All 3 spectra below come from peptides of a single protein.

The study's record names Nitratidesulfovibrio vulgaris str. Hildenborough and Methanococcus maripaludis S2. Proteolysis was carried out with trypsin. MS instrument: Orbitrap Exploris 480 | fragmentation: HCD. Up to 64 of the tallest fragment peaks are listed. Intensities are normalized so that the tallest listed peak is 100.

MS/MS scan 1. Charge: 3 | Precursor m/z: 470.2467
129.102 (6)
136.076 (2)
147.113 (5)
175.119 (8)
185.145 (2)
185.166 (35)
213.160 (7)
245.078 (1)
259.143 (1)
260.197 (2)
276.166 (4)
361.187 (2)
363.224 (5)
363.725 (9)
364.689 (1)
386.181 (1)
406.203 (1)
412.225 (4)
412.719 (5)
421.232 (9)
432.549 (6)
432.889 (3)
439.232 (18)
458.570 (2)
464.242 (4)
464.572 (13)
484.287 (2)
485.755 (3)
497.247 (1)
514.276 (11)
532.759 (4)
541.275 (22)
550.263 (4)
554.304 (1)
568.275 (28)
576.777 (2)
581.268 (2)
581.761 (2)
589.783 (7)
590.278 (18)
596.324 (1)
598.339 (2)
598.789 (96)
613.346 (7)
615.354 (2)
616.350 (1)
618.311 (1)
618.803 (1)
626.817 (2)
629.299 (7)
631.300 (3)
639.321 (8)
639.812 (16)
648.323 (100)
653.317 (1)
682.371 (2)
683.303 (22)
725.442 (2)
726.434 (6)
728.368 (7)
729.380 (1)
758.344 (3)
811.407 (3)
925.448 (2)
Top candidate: LVDRNKDEYTR (firm, 99%)
Peak labels:
* 648.32 = y10^2+
* 598.79 = y9^2+
* 185.17 = a2
* 568.28 = y4
* 683.30 = y5
* 541.28 = y8^2+
* 590.28 = y9-NH3^2+
* 439.23 = y3
* 639.81 = y10-NH3^2+
* 464.57 = p-NH3^3+
* 514.28 = internal DRNK
* 421.23 = b7^2+
* 639.32 = y10-H2O^2+
* 175.12 = y1
* 589.78 = y9-H2O^2+
* 213.16 = b2
* 432.55 = y10^3+
* 726.43 = b6
* 412.72 = b7-NH3^2+
* 412.23 = b7-H2O^2+
* 276.17 = y2
* 532.76 = y8-NH3^2+
* 550.26 = y4-H2O
* 464.24 = p-H2O^3+
* 485.76 = b8^2+
* 925.45 = y7
* 136.08 = imm. Y
* 598.34 = b5
* 361.19 = y8^3+
* 484.29 = b4
* 259.14 = y2-NH3
* 245.08 = internal DE
* 406.20 = y6^2+
* 386.18 = internal DRN

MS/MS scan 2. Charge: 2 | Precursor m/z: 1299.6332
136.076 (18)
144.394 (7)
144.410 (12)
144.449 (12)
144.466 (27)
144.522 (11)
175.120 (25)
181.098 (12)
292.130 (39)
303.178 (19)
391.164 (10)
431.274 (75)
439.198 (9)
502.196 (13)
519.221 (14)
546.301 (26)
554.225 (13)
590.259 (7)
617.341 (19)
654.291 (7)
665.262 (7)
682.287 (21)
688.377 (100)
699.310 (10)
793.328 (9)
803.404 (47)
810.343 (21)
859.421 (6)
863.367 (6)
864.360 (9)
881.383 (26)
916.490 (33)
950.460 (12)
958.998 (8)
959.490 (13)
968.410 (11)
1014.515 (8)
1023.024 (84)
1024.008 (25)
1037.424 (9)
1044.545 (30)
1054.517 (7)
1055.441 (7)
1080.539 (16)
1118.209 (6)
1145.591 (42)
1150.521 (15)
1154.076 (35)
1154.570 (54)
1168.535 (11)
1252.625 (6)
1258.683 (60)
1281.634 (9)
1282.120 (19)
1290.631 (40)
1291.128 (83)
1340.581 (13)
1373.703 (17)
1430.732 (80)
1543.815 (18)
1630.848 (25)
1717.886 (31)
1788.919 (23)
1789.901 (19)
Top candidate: YQFDGAQASSIGDLTQLDAADKQR (firm, 99%)
Peak labels:
* 688.38 = y6
* 1023.02 = y20^2+
* 1291.13 = p-NH3^2+
* 1430.73 = y13
* 431.27 = y3
* 1258.68 = y11
* 1154.57 = y22^2+ isotope
* 803.40 = y7
* 1145.59 = y10
* 1290.63 = p-H2O^2+
* 292.13 = b2
* 1154.08 = y22^2+
* 916.49 = y8
* 1717.89 = y16
* 1044.55 = y9
* 546.30 = y4
* 881.38 = b8
* 175.12 = y1
* 1630.85 = y15
* 1788.92 = y17
* 810.34 = b7
* 682.29 = b6
* 617.34 = y5
* 303.18 = y2
* 1543.82 = y14
* 136.08 = imm. Y
* 1373.70 = y12
* 1080.54 = y21^2+
* 1150.52 = b11-H2O
* 554.23 = b4
* 1340.58 = b13
* 1168.54 = b11
* 968.41 = b9
* 391.16 = internal QFD
* 439.20 = b3
* 864.36 = b8-NH3
* 793.33 = b7-NH3
* 959.00 = y18^2+
* 1014.52 = y20-NH3^2+
* 1055.44 = b10
* 665.26 = b6-NH3
* 654.29 = a6
* 863.37 = b8-H2O

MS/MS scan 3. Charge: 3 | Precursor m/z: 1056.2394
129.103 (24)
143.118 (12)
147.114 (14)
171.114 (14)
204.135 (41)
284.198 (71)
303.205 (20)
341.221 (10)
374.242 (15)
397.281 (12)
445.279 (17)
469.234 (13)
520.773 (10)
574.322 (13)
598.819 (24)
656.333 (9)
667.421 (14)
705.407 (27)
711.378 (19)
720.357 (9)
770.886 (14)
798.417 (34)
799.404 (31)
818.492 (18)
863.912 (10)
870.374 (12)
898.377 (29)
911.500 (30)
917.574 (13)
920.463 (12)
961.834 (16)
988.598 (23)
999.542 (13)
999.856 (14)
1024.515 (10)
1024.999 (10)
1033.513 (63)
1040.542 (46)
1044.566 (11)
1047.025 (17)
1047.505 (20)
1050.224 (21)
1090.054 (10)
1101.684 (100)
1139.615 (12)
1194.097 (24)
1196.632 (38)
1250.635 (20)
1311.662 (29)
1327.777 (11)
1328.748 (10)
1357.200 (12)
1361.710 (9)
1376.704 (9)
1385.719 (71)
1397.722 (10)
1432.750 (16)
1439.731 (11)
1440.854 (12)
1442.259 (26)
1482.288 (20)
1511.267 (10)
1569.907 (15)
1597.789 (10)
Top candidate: GLILGGGVIHAIPELEGTQDGVELSHEAAVGK (firm, 99%)
Peak labels:
* 1101.68 = b12
* 284.20 = b3
* 1385.72 = y28^2+
* 1033.51 = y20^2+
* 1040.54 = y10
* 204.14 = y2
* 1196.63 = y12
* 798.42 = y8
* 799.40 = y16^2+
* 911.50 = y9
* 1311.66 = y13
* 1442.26 = y29^2+
* 129.10 = y1-H2O
* 598.82 = y12^2+
* 1194.10 = y23^2+
* 988.60 = b11
* 1050.22 = p-H2O^3+
* 303.21 = y3
* 1482.29 = b30^2+
* 1250.64 = y24^2+
* 711.38 = y7
* 445.28 = y5
* 961.83 = y29^3+
* 1432.75 = b29^2+
* 1569.91 = b16
* 374.24 = y4
* 147.11 = y1
* 171.11 = b2
* 770.89 = y15^2+
* 667.42 = b8
* 574.32 = y6
* 469.23 = internal PELE
* 143.12 = a2
* 1440.85 = b15
* 1139.62 = y11
* 920.46 = y18^2+
* 397.28 = b4
* 1357.20 = y27^2+
* 1327.78 = b14
* 1439.73 = y14
* 1024.52 = y20-H2O^2+
* 341.22 = internal ILGG
* 1025.00 = y20-NH3^2+
* 1597.79 = y16
* 520.77 = y10^2+
* 863.91 = y17^2+
* 1090.05 = y21^2+
* 720.36 = y14^2+
* 656.33 = y13^2+
* 1361.71 = b27^2+
* 1376.70 = y28-H2O^2+

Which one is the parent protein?
SUF system FeS cluster assembly SufBD core domain-containing protein (DVU_1021, Q72DA8, Nitratidesulfovibrio vulgaris).

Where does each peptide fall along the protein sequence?
YQFDGAQASSIGDLTQLDAADKQR (11-34), LVDRNKDEYTR (90-100), GLILGGGVIHAIPELEGTQDGVELSHEAAVGK (301-332).

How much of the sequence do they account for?
Coverage by residue: 67 of 388 (17%).